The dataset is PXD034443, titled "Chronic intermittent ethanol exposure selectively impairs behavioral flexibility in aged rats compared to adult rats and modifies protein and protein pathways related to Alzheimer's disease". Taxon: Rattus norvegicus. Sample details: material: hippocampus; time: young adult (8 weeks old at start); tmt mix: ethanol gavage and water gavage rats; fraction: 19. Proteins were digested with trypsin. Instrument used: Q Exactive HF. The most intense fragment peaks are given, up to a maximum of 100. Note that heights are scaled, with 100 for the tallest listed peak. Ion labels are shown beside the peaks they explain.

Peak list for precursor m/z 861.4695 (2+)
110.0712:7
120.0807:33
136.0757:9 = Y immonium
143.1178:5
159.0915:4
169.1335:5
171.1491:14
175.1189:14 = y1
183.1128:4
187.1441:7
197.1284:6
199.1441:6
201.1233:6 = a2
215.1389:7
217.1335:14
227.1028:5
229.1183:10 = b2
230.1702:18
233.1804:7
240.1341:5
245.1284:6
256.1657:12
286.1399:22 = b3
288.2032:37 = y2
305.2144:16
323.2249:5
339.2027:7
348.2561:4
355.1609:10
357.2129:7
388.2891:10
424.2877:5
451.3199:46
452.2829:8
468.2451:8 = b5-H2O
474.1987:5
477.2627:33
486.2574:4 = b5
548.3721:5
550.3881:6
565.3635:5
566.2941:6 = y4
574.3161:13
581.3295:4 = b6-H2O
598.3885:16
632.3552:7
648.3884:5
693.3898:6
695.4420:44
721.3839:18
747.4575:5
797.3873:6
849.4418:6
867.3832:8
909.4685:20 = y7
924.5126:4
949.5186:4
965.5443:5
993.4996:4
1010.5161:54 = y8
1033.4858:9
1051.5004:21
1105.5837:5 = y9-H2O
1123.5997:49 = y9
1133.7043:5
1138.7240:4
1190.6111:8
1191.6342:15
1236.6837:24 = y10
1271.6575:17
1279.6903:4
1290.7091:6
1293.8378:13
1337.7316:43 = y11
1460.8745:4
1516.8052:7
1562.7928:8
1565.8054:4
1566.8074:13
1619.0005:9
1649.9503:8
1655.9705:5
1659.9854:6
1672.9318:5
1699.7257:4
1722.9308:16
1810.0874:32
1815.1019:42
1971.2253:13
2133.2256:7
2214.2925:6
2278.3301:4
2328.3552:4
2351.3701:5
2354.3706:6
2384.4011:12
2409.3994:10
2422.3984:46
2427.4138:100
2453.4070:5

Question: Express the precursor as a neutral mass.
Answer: From (m/z − 1.00728) × 2 we get 1720.924 Da.

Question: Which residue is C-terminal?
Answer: Residue: arginine (R).

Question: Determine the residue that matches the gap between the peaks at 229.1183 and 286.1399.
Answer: Gap 57.0216: glycine (G), residue mass 57.0215.

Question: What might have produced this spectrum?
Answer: LDGVTLLTLTEYDLR
Confidence: very strong
Could also be: nothing close